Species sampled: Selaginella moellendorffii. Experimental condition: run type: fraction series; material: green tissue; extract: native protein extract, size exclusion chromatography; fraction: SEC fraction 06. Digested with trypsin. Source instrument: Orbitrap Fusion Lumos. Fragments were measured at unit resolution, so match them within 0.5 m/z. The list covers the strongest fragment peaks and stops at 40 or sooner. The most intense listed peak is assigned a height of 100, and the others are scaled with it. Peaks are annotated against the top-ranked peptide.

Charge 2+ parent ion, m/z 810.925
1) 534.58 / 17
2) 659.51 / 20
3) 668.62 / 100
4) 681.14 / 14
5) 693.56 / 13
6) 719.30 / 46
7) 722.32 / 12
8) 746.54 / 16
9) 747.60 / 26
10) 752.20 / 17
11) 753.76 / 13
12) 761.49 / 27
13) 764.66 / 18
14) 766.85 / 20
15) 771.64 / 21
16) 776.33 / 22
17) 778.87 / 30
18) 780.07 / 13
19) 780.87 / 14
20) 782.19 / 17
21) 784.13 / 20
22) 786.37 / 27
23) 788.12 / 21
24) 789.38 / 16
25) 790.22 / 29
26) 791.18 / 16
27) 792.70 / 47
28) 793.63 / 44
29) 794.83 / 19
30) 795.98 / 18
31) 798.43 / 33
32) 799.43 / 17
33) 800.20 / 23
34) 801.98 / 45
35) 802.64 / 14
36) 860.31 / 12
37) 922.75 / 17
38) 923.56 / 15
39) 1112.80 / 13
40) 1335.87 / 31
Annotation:
693.56	y_7
764.66	y_8
922.75	y_10
1335.87	y_15
668.62	y_15^2
719.30	y_16^2
786.37	b_9
746.54	y_8-18
747.60	y_8-17
1112.80	b_13-18
801.98	prec-18^2
Best hit: ALTPTSGASAATTTATAK
Chance of being right: 0.90
Modified residues: none
Monoisotopic mass: 1619.8366 Da
Intensity explained: 37%
Stretches of unproven order: A1-L2, P4-A8, T12-K18